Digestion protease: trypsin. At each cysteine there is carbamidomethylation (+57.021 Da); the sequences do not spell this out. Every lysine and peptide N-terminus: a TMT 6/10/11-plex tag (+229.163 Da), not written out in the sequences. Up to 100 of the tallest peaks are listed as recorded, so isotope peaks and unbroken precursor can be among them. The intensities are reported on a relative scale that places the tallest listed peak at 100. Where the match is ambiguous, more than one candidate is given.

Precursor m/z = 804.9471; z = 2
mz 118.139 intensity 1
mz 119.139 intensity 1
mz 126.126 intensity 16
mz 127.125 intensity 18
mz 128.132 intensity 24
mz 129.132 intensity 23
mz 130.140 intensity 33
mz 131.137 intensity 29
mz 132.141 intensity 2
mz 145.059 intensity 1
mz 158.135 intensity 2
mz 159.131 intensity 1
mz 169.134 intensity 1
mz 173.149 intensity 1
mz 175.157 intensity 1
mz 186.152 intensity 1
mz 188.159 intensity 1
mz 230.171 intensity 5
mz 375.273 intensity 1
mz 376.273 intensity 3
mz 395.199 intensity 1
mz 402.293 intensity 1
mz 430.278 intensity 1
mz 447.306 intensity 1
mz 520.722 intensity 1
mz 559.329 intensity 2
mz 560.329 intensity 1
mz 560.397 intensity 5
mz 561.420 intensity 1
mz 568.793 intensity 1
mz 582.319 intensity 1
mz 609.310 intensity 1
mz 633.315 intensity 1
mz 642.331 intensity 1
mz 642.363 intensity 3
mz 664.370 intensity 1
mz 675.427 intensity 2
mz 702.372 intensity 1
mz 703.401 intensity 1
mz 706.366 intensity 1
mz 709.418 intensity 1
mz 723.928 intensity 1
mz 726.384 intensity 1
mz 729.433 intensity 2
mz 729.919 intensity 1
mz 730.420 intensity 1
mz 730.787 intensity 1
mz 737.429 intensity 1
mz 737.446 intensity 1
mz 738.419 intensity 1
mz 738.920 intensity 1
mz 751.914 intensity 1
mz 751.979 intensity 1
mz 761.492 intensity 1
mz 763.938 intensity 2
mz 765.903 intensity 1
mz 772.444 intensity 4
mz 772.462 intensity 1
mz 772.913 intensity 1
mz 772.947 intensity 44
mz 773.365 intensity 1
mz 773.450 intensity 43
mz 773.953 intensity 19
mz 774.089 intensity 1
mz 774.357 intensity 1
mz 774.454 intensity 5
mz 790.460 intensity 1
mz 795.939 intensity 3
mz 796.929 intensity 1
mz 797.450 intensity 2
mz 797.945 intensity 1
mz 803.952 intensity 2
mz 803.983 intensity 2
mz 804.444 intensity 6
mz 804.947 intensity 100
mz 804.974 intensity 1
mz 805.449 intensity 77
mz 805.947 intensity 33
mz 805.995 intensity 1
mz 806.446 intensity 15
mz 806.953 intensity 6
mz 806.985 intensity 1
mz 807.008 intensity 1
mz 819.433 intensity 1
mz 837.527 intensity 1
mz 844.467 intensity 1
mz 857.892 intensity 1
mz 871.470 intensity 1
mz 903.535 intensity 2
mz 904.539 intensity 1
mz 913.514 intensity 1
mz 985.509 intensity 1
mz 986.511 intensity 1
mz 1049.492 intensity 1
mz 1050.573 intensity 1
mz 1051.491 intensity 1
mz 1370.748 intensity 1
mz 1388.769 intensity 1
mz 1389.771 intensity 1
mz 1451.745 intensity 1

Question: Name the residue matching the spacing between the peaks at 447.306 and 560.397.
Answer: With a residue mass of 113.084, leucine or isoleucine (L/I) matches the gap of 113.091.

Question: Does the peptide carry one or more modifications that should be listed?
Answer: Modified: yes (oxidation on M4).

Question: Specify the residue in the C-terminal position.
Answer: Lysine (K).

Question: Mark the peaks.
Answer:
376.273 → y_1
447.306 → y_2
560.397 → y_3
675.427 → y_4
790.460 → y_5
903.535 → y_6
1050.573 → y_7
430.278 → b_2
559.329 → b_3
706.366 → b_4
819.433 → b_5
1049.492 → b_7
772.444 → y_5-H2O
642.363 → b_4-CH4SO
985.509 → b_7-CH4SO
402.293 → a_2
772.947 → precursor-CH4SO++
795.939 → precursor-H2O++
804.947 → precursor++
230.171 → cleaved tag
126.126 → reporter ion
127.125 → reporter ion
128.132 → reporter ion
129.132 → reporter ion
130.140 → reporter ion
131.137 → reporter ion
132.141 → reporter ion 13C
560.329 → b_3 13C
773.450 → precursor-CH4SO++ 13C
773.953 → precursor-CH4SO++ 13C2
774.454 → precursor-CH4SO++ 13C3
805.449 → precursor++ 13C
805.947 → precursor++ 13C2
806.446 → precursor++ 13C3
904.539 → y_6 13C
986.511 → b_7-CH4SO 13C

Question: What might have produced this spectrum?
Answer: {"SLEM(ox)LDDLAK": "99%"}

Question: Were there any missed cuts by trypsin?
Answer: None were missed.